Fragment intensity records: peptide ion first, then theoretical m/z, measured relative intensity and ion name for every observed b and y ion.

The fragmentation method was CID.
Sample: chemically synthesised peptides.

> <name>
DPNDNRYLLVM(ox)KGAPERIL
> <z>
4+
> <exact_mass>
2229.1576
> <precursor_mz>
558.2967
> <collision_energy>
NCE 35
   Product m/z             RA     annotation
--------------------------------------------
       201.147              2           y3²⁺
       213.087              4             b2
       245.186              2             y2
       265.668              1           y4²⁺
       295.184              2           y8³⁺
       327.130              3             b3
       344.195              1           y9³⁺
       356.654              3           b6²⁺
       377.218              5          y10³⁺
       401.287              2             y3
       438.186              9           b7²⁺
       442.157             15             b4
       442.272             15           y8²⁺
       492.582              7          b12³⁺
       506.962              3          y13³⁺
       511.589              4          b13³⁺
       515.789             28           y9²⁺
       530.330            100             y4
       535.268             11          b14³⁺
       551.270              1           b9²⁺
       600.804              4          b10²⁺
       610.633              1          b16³⁺
       621.866             52          y11²⁺
       627.382             26             y5
       635.352             34          y16³⁺
       662.667             15          b17³⁺
       678.408             14          y12²⁺
       698.420              6             y6
       700.362             30          b18³⁺
       712.301              4             b6
       738.369              3          b12²⁺
       755.441             15             y7
       759.939              7          y13²⁺
       802.398             10          b14²⁺
       837.990              1          y14²⁺
       850.925              1          b15²⁺
       875.364              5             b7
       883.536              3             y8
       915.446              1          b16²⁺
       952.525              1          y16²⁺
       988.448              5             b8
       993.497              1          b17²⁺
      1009.546              1          y17²⁺
      1030.571              1             y9
      1101.532              2             b9
      1129.640              1            y10
      1200.601              1            b10
      1347.636              1            b11
      1355.808              1            y12

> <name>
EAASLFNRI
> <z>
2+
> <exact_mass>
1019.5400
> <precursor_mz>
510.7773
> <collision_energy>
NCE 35
   Product m/z             RA     annotation
--------------------------------------------
       201.087              3             b2
       272.124              4             b3
       275.161              1           y4²⁺
       288.203              8             y2
       331.703              1           y5²⁺
       359.156              3             b4
       375.219              6           y6²⁺
       402.246             36             y3
       410.737             11           y7²⁺
       445.230             20           b8²⁺
       472.240             13             b5
       549.314            100             y4
       619.309              4             b6
       662.398             23             y5
       733.352              1             b7
       749.430             17             y6
       820.468              9             y7
       889.453              2             b8
       891.505              1             y8

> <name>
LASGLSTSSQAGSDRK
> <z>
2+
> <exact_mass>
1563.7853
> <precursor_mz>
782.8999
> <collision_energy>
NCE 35
   Product m/z             RA     annotation
--------------------------------------------
       272.160             26             b3
       303.214             30             y2
       329.182              5             b4
       418.241              4             y3
       424.715              6           y8²⁺
       442.266              7             b5
       468.231              2           y9²⁺
       505.273              7             y4
       518.755              3          y10²⁺
       529.298              3             b6
       562.271             33          y11²⁺
       562.294             33             y5
       618.813              9          y12²⁺
       630.346              4             b7
       633.331             24             y6
       647.323             26          y13²⁺
       690.839            100          y14²⁺
       709.847              5          b15²⁺
       717.378              8             b8
       726.358             25          y15²⁺
       761.390             15             y7
       804.410              2             b9
       848.422             28             y8
       932.468              6            b10
       935.454             45             y9
      1003.505              7            b11
      1036.502             42            y10
      1060.527              3            b12
      1123.534             75            y11
      1147.559              2            b13
      1236.618              4            y12
      1262.586             27            b14
      1293.639              7            y13
      1380.671              6            y14
      1418.687              3            b15
      1451.708              1            y15

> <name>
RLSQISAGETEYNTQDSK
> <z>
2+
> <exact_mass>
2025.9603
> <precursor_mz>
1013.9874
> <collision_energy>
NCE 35
   Product m/z             RA     annotation
--------------------------------------------
       349.172              7             y3
       357.224              4             b3
       471.754              1           b9²⁺
       477.230              6             y4
       485.283             12             b4
       522.278              3          b10²⁺
       543.241              2           y9²⁺
       578.278             21             y5
       598.367             31             b5
       636.273              3          y11²⁺
       668.331              7          b12²⁺
       671.792              1          y12²⁺
       685.399             22             b6
       692.321             27             y6
       715.307              8          y13²⁺
       725.352              2          b13²⁺
       756.436             41             b7
       775.876              4          b14²⁺
       813.458             14             b8
       855.384             52             y7
       897.419              7          b16²⁺
       940.935              8          b17²⁺
       942.500             69             b9
       984.427             19             y8
      1043.548             23            b10
      1085.475             33             y9
      1172.591            100            b11
      1214.517              4            y10
      1271.539             24            y11
      1335.654             69            b12
      1342.576             14            y12
      1429.608             28            y13
      1449.697             55            b13
      1542.692              8            y14
      1550.745             19            b14
      1670.750              3            y15
      1678.803             27            b15
      1757.782              3            y16
      1793.830             84            b16
      1870.866              2            y17
      1880.862              5            b17

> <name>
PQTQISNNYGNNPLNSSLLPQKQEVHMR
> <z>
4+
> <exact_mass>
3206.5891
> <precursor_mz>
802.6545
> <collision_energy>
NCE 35
   Product m/z             RA     annotation
--------------------------------------------
       226.119              1             b2
       327.166              2             b3
       336.168              1           y5²⁺
       352.519              1           y8³⁺
       384.870              1           y9³⁺
       400.198              1           y6²⁺
       422.564              1          y10³⁺
       455.225              5             b4
       460.259              1          y11³⁺
       464.245              2           y7²⁺
       518.280              1          y13³⁺
       528.274              3           y8²⁺
       542.287              1             y4
       556.295              1          y14³⁺
       568.309             22             b5
       576.801              8           y9²⁺
       626.340             32          y16³⁺
       633.343              6          y10²⁺
       655.341              4             b6
       664.355             10          y17³⁺
       671.329              1             y5
       689.885              5          y11²⁺
       702.369              5          y18³⁺
       721.376             12          y19³⁺
       733.401              3          y12²⁺
       769.384              5             b7
       775.730             10          y20³⁺
       776.917             15          y13²⁺
       799.388              1             y6
       813.745              1          y21³⁺
       833.938             23          y14²⁺
       851.759              2          y22³⁺
       880.770              9          y23³⁺
       883.427              9             b8
       890.480              8          y15²⁺
       918.464              4          y24³⁺
       939.007            100          y16²⁺
       968.153              1          b26³⁺
       994.833              2          y26³⁺
       996.028             21          y17²⁺
      1011.833              2          b27³⁺
      1046.490              5             b9
      1053.050             13          y18²⁺
      1055.542              2             y8
      1081.560             57          y19²⁺
      1103.512              3            b10
      1152.594              1             y9
      1163.092              8          y20²⁺
      1217.555              3            b11
      1220.114              1          y21²⁺
      1265.678              1            y10
      1269.141              1          b23²⁺
      1331.597              4            b12
      1333.662              1          b24²⁺
      1378.762              1            y11
      1441.222              1          y25²⁺
      1451.726              1          b26²⁺

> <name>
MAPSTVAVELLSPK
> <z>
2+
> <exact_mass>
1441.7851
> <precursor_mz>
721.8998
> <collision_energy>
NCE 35
   Product m/z             RA     annotation
--------------------------------------------
       203.085              1             b2
       244.166              6             y2
       300.138              1             b3
       331.198             47             y3
       387.170              1             b4
       444.282              3             y4
       478.295              1           y9²⁺
       488.217              2             b5
       557.366              4             y5
       572.335              1          y11²⁺
       587.286              6             b6
       620.861            100          y12²⁺
       656.380              1          y13²⁺
       658.323              4             b7
       686.408              7             y6
       757.391              3             b8
       785.477              7             y7
       856.514             14             y8
       886.434              3             b9
       955.582              8             y9
       999.518              4            b10
      1056.630              2            y10
      1112.602             63            b11
      1143.662              5            y11
      1199.634              8            b12
      1240.715              8            y12
      1296.687              1            b13
      1311.752              1            y13

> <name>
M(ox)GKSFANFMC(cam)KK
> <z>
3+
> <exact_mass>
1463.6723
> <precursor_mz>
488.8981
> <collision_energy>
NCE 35
   Product m/z             RA     annotation
--------------------------------------------
       138.108              1           y2²⁺
       147.113              6             y1
       167.083              1           b3²⁺
       205.064              3             b2
       210.599              1           b4²⁺
       218.123              1           y3²⁺
       275.208              8             y2
       283.643              9           y4²⁺
       284.133              9           b5²⁺
       319.652              5           b6²⁺
       333.159              7             b3
       357.177             26           y5²⁺
       376.673             10           b7²⁺
       414.199             34           y6²⁺
       420.191              7             b4
       435.238             33             y3
       449.717             32           y7²⁺
       450.208             32           b8²⁺
       523.252              6           y8²⁺
       566.279            100             y4
       566.768            100           y9²⁺
       567.260             59             b5
       595.743              4          b10²⁺
       630.815             15          y10²⁺
       638.297             20             b6
       659.326             39          y11²⁺
       659.791             39          b11²⁺
       713.347             34             y5
       752.340             23             b7
       827.390             10             y6
       898.427              2             y7
       899.408              7             b8
      1030.448              1             b9
      1045.496              1             y8
      1132.528              1             y9
      1190.479              1            b10

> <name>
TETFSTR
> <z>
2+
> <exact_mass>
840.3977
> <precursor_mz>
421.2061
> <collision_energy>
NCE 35
   Product m/z             RA     annotation
--------------------------------------------
       175.119              5             y1
       231.098             44             b2
       276.167              2             y2
       306.161              3           y5²⁺
       332.145              8             b3
       363.199             10             y3
       370.682              3           y6²⁺
       479.214              2             b4
       510.267             17             y4
       566.246              2             b5
       611.315            100             y5
       667.293              4             b6
       740.357              1             y6

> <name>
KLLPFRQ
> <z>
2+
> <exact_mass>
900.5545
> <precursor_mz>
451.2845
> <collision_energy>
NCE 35
   Product m/z             RA     annotation
--------------------------------------------
       147.076              1             y1
       242.186              8             b2
       274.153              4           y4²⁺
       300.199              1           b5²⁺
       303.178              1             y2
       330.695              3           y5²⁺
       355.270             24             b3
       378.250              6           b6²⁺
       387.237              6           y6²⁺
       452.323              1             b4
       547.299            100             y4
       599.392              1             b5
       660.383             69             y5
       755.493              3             b6
       773.467             58             y6

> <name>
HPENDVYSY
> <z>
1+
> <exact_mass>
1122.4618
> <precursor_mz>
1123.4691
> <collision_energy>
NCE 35
   Product m/z             RA     annotation
--------------------------------------------
       364.162              2             b3
       432.177              5             y3
       478.204              3             b4
       531.245              3             y4
       593.231             16             b5
       646.272              7             y5
       692.300             29             b6
       760.315              9             y6
       855.363             44             b7
       889.357             25             y7
       942.395             33             b8
       986.410            100             y8